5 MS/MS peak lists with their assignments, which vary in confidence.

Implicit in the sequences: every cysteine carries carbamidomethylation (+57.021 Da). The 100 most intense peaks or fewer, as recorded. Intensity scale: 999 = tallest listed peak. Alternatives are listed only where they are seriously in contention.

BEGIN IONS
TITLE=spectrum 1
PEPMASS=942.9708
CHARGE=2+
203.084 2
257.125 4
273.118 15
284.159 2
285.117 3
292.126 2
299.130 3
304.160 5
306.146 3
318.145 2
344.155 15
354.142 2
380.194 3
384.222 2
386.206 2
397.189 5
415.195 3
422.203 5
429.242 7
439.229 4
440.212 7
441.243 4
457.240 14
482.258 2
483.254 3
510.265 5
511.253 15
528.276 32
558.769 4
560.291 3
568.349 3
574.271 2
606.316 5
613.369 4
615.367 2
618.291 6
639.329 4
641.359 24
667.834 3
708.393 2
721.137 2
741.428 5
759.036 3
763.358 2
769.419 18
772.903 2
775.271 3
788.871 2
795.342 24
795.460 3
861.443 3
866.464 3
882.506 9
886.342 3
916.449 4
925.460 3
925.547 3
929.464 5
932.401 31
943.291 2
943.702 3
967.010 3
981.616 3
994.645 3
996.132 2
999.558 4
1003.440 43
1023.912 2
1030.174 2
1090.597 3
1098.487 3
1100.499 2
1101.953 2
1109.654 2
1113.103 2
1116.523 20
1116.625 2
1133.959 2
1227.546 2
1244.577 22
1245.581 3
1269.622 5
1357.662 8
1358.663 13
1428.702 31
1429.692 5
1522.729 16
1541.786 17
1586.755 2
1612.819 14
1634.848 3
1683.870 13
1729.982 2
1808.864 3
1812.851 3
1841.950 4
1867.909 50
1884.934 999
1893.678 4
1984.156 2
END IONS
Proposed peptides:
  SNAALALQLAHCW[+31.9898]LER, 85%
  anything else, 15%
Modified residues: dioxidation on W13; Chemical formula: C81H129N25O25S; Calculated mass: 1883.9312 Da; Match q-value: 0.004; Taxon: Mus musculus
Peak identities:
257.125 NAA internal
273.118 b3
304.160 y2
344.155 b4
429.242 a5
439.229 b5-H2O
440.212 b5-NH3
457.240 b5
510.265 b6-H2O
511.253 b6-NH3
528.276 b6
558.769 y8++
613.369 a7
618.291 y4-NH3
641.359 b7
741.428 a8
769.419 b8
795.342 y5
882.506 b9
932.401 y6
1003.440 y7
1090.597 b11
1116.523 y8
1227.546 y9-NH3
1244.577 y9
1245.581 y9 iso1
1357.662 y10
1428.702 y11
1541.786 y12
1612.819 y13
1683.870 y14
1884.934 prec

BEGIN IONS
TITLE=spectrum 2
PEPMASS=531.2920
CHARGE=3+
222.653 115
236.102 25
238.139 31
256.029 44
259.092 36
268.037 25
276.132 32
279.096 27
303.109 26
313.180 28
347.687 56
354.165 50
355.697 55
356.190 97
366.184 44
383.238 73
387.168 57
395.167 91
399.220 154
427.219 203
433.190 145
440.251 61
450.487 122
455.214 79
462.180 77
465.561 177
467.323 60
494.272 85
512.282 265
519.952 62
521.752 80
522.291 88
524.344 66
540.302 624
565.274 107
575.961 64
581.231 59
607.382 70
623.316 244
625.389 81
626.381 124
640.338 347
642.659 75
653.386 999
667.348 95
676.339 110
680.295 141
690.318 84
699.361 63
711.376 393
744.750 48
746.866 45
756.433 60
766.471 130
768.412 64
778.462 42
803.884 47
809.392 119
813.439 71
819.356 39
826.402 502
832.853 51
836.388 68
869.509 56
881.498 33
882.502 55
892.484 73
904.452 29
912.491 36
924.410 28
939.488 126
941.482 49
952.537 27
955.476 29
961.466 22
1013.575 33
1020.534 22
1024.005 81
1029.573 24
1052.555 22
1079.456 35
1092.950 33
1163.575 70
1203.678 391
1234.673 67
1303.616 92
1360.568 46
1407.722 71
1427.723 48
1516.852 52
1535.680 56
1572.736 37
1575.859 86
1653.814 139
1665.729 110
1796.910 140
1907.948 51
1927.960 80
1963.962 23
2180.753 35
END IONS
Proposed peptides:
  T[-18.0106]LTELILDAQEHVK, 35%
  TLT[-18.0106]ELILDAQEHVK, 35%
  TLTE[-18.0106]LILDAQEHVK, 15%
The peaks do not settle the modification site.
Taxon: Mus musculus
Peak identities for the first candidate:
356.190 y6++
383.238 y3
395.167 QEH internal
399.220 a4
427.219 b4
494.272 y4-H2O
512.282 y4
522.291 b5-H2O
540.302 b5
623.316 y5-NH3
625.389 a6
640.338 y5
653.386 b6
711.376 y6
766.471 b7
826.402 y7
881.498 b8
939.488 y8
952.537 b9

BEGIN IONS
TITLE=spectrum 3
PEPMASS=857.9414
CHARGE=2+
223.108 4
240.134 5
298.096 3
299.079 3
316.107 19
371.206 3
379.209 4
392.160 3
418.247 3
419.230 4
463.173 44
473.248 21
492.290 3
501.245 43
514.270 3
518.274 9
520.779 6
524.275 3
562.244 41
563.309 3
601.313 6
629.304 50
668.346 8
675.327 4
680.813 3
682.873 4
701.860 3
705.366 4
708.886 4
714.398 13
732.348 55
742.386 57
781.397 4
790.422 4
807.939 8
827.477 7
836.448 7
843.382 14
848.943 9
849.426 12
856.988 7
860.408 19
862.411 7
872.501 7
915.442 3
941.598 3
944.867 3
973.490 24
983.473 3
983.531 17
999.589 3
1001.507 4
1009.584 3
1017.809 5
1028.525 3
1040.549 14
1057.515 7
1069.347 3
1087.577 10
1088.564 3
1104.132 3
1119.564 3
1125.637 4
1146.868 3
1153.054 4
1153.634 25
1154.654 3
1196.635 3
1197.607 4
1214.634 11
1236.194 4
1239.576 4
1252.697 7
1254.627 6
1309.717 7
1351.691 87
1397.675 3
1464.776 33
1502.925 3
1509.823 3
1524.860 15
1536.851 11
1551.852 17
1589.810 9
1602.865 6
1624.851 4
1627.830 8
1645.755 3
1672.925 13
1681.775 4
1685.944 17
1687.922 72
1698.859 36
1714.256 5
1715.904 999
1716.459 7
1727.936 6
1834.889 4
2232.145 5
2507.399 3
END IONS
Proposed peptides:
  SYLHQILQGIVFCH, 99%
Modified residues: only the fixed ones; Chemical formula: C79H119N21O20S; Calculated mass: 1713.8661 Da; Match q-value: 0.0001
Peak identities:
223.108 a2
298.096 y2-H2O
316.107 y2
379.209 LHQ internal
419.230 b7-H2O++
463.173 y3
473.248 a4
492.290 LHQI internal
501.245 b4
520.779 b9++
562.244 y4
629.304 b5
675.327 y5
732.348 y6
742.386 b6
843.382 y7-NH3
849.426 prec-NH3++
860.408 y7
973.490 y8
983.531 b8
1040.549 b9
1125.637 a10
1153.634 b10
1197.607 y10-NH3
1214.634 y10
1252.697 b11
1351.691 y11
1464.776 y12
1627.830 y13

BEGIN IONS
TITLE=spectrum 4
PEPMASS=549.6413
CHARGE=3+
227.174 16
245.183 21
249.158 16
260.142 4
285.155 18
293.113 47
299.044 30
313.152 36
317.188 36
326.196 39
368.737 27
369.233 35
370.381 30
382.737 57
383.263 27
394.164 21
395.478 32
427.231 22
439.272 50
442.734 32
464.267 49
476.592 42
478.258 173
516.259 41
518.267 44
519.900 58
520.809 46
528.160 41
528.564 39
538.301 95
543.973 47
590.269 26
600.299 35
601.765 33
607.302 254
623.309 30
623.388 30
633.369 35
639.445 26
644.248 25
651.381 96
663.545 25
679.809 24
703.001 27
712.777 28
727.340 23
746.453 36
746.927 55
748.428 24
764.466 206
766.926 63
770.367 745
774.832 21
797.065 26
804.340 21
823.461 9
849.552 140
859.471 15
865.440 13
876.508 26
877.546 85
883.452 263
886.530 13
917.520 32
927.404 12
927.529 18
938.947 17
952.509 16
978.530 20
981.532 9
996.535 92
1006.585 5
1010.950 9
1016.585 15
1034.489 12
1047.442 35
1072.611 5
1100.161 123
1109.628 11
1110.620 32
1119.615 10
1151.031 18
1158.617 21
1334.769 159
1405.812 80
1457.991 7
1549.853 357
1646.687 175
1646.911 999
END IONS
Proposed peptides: no peptide assigned

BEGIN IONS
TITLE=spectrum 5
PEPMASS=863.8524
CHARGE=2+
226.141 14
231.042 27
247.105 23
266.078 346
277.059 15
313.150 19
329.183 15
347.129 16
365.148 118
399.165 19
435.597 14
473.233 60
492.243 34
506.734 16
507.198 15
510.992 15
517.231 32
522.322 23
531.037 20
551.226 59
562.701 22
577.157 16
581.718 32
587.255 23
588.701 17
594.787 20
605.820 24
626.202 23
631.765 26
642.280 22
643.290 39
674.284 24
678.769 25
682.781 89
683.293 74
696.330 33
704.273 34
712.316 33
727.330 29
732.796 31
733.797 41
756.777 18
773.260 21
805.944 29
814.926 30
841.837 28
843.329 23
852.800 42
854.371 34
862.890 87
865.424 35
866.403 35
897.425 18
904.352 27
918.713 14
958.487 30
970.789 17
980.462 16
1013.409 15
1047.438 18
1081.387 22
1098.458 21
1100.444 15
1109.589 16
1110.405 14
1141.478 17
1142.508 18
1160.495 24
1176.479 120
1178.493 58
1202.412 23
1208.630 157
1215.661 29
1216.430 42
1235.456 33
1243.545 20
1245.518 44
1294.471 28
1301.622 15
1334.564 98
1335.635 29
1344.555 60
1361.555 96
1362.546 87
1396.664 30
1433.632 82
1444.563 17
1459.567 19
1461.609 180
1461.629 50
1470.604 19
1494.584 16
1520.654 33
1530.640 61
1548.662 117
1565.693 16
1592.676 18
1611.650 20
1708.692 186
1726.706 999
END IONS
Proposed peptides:
  YTVQDESHSEWVSC, 99%
Modified residues: only the fixed ones; Chemical formula: C73H103N19O28S; Calculated mass: 1725.6941 Da; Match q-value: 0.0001; Taxon: Mus musculus
Peak identities:
247.105 b2-H2O
266.078 y2
329.183 TVQ internal
365.148 y3
492.243 b4
551.226 y4
904.352 y7
1047.438 b9
1176.479 b10
1235.456 y10
1344.555 b11-H2O
1433.632 a12
1444.563 y12-H2O
1461.629 b12
1520.654 a13
1530.640 b13-H2O
1548.662 b13
1726.706 prec

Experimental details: The sample is from Mus musculus. Enzymatic digestion was performed using trypsin. Spectra were acquired on timsTOF Pro. Note that fragments of known charge are reported as if singly charged.